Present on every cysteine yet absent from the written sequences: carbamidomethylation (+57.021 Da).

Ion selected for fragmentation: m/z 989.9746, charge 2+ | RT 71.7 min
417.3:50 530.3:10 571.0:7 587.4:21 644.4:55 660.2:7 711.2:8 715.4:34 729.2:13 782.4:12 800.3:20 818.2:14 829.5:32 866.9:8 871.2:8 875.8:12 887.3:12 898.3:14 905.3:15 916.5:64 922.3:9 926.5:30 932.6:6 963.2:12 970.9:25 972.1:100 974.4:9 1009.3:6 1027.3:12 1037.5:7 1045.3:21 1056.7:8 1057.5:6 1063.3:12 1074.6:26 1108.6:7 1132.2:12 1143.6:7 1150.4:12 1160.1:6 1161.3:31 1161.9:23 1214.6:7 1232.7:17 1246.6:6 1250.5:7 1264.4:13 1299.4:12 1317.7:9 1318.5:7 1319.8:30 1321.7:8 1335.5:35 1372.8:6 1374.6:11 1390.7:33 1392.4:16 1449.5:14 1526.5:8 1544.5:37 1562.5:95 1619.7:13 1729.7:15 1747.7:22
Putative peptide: DISSSVASASSASNAGGIGQGR
Reliability: very high
Chemical formula: C77H131N27O34; Intensity explained: 64%; Organism: Trichonephila clavipes
Peak labels: {"417.3": "y4", "530.3": "y5", "587.4": "y6", "644.4": "y7", "715.4": "y8", "829.5": "y9", "916.5": "y10", "1074.6": "y12", "1161.3": "y13", "1232.7": "y14", "1319.8": "y15", "1390.7": "y16", "875.8": "y20++", "932.6": "y21++", "818.2": "b9", "905.3": "b10", "1150.4": "b13", "1264.4": "b14", "1335.5": "b15", "1449.5": "b17", "1562.5": "b18", "1619.7": "b19", "1747.7": "b20", "1143.6": "y13-H2O", "1214.6": "y14-H2O", "1372.8": "y16-H2O", "866.9": "y20-H2O++", "729.2": "b8-H2O", "800.3": "b9-H2O", "887.3": "b10-H2O", "974.4": "b11-H2O", "1246.6": "b14-H2O", "1317.7": "b15-H2O", "1374.6": "b16-H2O", "1729.7": "b20-H2O"}

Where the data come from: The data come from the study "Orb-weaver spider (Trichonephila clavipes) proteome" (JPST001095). In terms of species, the sample is from Trichonephila clavipes. The sample: material: dragline silk. Protease used: trypsin. The mass spectrometer was LTQ Orbitrap. Fragment masses are of low resolution, good to about 0.5 m/z.